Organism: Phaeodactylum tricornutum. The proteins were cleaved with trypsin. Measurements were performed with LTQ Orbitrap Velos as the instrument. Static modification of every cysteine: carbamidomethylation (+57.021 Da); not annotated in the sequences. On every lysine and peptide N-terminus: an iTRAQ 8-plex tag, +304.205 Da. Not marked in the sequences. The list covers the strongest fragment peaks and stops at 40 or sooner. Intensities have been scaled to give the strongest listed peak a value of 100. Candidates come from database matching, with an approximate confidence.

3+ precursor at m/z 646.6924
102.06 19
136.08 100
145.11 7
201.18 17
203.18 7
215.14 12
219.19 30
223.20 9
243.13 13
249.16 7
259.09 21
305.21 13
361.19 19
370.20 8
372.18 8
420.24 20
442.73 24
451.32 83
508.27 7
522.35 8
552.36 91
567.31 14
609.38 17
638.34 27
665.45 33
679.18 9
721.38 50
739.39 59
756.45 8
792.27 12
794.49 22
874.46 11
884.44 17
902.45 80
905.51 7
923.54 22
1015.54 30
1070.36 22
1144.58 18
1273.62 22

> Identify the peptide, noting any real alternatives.
* DFATYIQ[Deamidated]ELTK (confidence 99%)

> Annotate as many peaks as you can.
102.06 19 imm. E
136.08 100 imm. Y
145.11 7 ?
201.18 17 ?
203.18 7 ?
215.14 12 int LT
219.19 30 ?
223.20 9 ?
243.13 13 int IQ[Deamidated]
249.16 7 ?
259.09 21 int Q[Deamidated]E
305.21 13 intact tag
361.19 19 ?
370.20 8 ?
372.18 8 int IQ[Deamidated]E
420.24 20 b1
442.73 24 ?
451.32 83 y1
508.27 7 ?
522.35 8 ?
552.36 91 y2
567.31 14 b2
609.38 17 ?
638.34 27 b3
665.45 33 y3
679.18 9 ?
721.38 50 b4-H2O
739.39 59 b4
756.45 8 ?
792.27 12 ?
794.49 22 y4
874.46 11 a5
884.44 17 b5-H2O
902.45 80 b5
905.51 7 y5-H2O
923.54 22 y5
1015.54 30 b6
1070.36 22 ?
1144.58 18 b7
1273.62 22 b8

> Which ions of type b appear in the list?
b1, b2, b3, b4, b5, b6, b7 and b8.

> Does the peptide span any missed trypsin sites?
Missed cleavages: none.

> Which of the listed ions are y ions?
y1, y2, y3, y4 and y5.